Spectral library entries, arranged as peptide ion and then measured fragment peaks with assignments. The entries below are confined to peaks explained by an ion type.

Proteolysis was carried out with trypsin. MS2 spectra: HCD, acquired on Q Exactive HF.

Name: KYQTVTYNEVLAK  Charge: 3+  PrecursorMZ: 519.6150
[101.072,5] <Q immonium>; [101.108,3] <a1>; [102.055,5] <E immonium>; [129.102,33] <y1-18>; [130.087,10] <y1-17>
[136.076,100] <Y immonium>; [147.113,18] <y1>; [185.128,4] <LA internal>; [185.165,3] <VL-28 internal>; [200.140,4] <y2-18>
[201.124,7] <y2-17>; [213.160,5] <VL internal>; [216.098,3] <NE-28 internal>; [218.150,22] <y2>; [229.120,3] <EV internal>
[237.124,14] <TY-28 internal>; [244.093,12] <NE internal>; [252.134,6] <b4-18(2+)>; [265.118,4] <TY internal>; [278.113,6] <YN internal>
[292.129,5] <YQ internal>; [292.166,6] <b2>; [331.234,18] <y3>; [342.204,2] <EVL internal>; [343.161,12] <NEV internal>
[352.687,3] <b6-17(2+)>; [361.200,4] <b6(2+)>; [402.214,3] <b3-18>; [403.197,3] <b3-17>; [407.155,5] <YNE internal>
[420.227,7] <b3>; [430.302,10] <y4>; [456.249,3] <NEVL internal>; [493.276,3] <a4>; [503.260,15] <b4-18>
[521.271,17] <b4>; [602.327,4] <b5-18>; [620.337,8] <b5>; [656.359,4] <y6-17>; [673.388,21] <y6>
[703.378,7] <b6-18>; [721.390,6] <b6>; [819.424,3] <y7-17>; [836.450,11] <y7>; [937.499,9] <y8>
Confidence: 0.99

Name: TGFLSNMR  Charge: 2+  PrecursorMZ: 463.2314
[104.053,3] <M immonium>; [120.081,100] <F immonium>; [131.082,12] <a2>; [158.092,3] <y1-17>; [159.076,17] <b2>
[175.119,12] <y1>; [278.153,11] <a3>; [289.131,3] <y2-17>; [306.143,9] <b3>; [420.201,4] <y3>
[506.262,3] <b5>; [507.234,43] <y4>; [602.305,2] <y5-18>; [603.294,3] <y5-17>; [620.319,38] <y5>
[767.383,14] <y6>; [824.408,13] <y7>
Confidence: 0.99

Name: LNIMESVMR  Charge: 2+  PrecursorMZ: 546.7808
[104.053,9] <M immonium>; [112.087,2] <R-17 immonium>; [158.092,4] <y1-17>; [159.113,2] <SV-28 internal>; [175.119,18] <y1>
[187.108,2] <SV internal>; [200.139,25] <a2>; [211.108,21] <b2-17>; [217.137,10] <IM-28 internal>; [228.134,100] <b2>
[233.094,2] <ME-28 internal>; [245.132,5] <IM internal>; [261.090,3] <ME internal>; [289.131,6] <y2-17>; [306.158,6] <y2>
[313.224,2] <a3>; [330.112,2] <MES-18 internal>; [341.217,10] <b3>; [348.121,2] <MES internal>; [359.172,2] <NIM internal>
[388.201,2] <y3-17>; [405.227,3] <y3>; [492.260,24] <y4>; [603.288,5] <y5-18>; [621.303,46] <y5>
[734.334,2] <y6-18>; [735.318,2] <y6-17>; [752.342,77] <y6>; [865.427,47] <y7>; [962.441,3] <y8-17>
[979.469,18] <y8>
Confidence: 0.99

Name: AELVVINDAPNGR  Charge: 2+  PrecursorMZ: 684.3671
[102.055,5] <E immonium>; [171.149,8] <VV-28 internal>; [173.092,24] <a2>; [175.119,8] <y1>; [185.165,24] <LV-28 internal>
[199.145,5] <VV internal>; [201.087,100] <b2>; [213.160,17] <LV internal>; [286.176,7] <a3>; [314.171,98] <b3>
[385.246,10] <a4>; [413.240,46] <b4>; [426.207,9] <y4-17>; [443.237,29] <y4>; [512.307,15] <b5>
[514.273,63] <y5>; [629.297,15] <y6>; [743.345,55] <y7>; [856.425,78] <y8>; [955.495,92] <y9>
[1054.558,21] <y10>; [1167.651,7] <y11>
Confidence: 0.99

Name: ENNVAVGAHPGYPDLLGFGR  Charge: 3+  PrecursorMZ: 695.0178
[102.055,17] <a1>; [110.072,53] <H immonium>; [120.081,16] <F immonium>; [136.076,5] <Y immonium>; [175.119,7] <y1>
[226.082,34] <b2-18>; [228.134,8] <AVG internal>; [244.092,26] <b2>; [266.124,17] <GAH internal>; [285.156,5] <NVA internal>
[340.125,35] <b3-18>; [358.135,13] <b3>; [365.194,12] <VGAH internal>; [436.231,31] <y4>; [439.191,11] <b4-18>
[457.206,5] <b4>; [549.313,5] <y5>; [596.306,6] <y11(2+)>; [596.814,7] <y11(2+)+i>; [655.835,12] <y12-18(2+)>
[662.397,17] <y6>; [664.829,8] <y12(2+)>; [728.868,16] <y14(2+)>; [778.401,16] <y15(2+)>; [813.924,37] <y16(2+)>
[814.426,41] <y16(2+)+i>; [863.454,8] <y17(2+)>; [874.481,20] <y8>; [1094.558,8] <y10>; [1191.616,100] <y11>
Confidence: 0.99